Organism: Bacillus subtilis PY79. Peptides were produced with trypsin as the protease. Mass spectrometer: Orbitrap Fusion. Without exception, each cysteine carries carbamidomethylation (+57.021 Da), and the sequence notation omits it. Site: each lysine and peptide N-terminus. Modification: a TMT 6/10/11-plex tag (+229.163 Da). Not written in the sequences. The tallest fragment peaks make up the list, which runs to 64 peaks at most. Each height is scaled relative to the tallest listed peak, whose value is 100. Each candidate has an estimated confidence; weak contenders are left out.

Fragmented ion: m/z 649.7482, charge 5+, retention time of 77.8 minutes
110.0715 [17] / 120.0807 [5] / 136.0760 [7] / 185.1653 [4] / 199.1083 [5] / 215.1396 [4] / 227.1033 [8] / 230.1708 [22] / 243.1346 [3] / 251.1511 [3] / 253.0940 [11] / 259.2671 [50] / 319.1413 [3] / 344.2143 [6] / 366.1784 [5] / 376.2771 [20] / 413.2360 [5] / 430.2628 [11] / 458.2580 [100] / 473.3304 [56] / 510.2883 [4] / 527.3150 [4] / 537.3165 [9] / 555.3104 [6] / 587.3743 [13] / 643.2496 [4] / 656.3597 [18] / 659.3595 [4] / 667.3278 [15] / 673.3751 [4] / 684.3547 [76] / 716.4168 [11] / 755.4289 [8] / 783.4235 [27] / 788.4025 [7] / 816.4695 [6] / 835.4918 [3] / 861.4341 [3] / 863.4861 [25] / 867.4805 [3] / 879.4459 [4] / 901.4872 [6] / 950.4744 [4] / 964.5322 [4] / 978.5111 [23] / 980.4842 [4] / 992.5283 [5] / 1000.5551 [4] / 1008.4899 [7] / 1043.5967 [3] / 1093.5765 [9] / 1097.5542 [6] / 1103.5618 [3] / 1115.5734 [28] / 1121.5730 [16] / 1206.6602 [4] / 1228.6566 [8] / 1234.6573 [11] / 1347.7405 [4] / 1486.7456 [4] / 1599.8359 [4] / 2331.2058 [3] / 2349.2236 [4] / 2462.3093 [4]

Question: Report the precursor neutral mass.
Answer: Evaluating 5 × (m/z − 1.00728) gives 3243.705 Da.

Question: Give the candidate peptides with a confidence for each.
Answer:
1) GGNPEVIEEGKN[Deamidated]GYIIHDFENPK (prob. 85%)

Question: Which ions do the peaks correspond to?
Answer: 110.07: imm(H); 120.08: imm(F); 136.08: imm(Y); 199.11: internal PE-CO; 215.14: internal IE-CO; 227.10: internal PE; 230.17: cleaved tag; 243.13: internal IE; 251.15: internal IH; 253.09: internal HD; 344.21: b2; 366.18: internal IHD; 376.28: y1; 430.26: a3; 458.26: b3; 473.33: y2; 527.32: a4; 555.31: b4; 587.37: y3; 656.36: a5; 659.36: internal EGKN[Deamidated]; 667.33: b5-NH3; 673.38: internal EEGK; 684.35: b5; 716.42: y4; 755.43: a6; 783.42: b6; 863.49: y5; 978.51: y6; 1097.55: y7-H2O; 1115.57: y7; 1228.66: y8; 2331.21: y16-H2O; 2349.22: y16; 2462.31: y17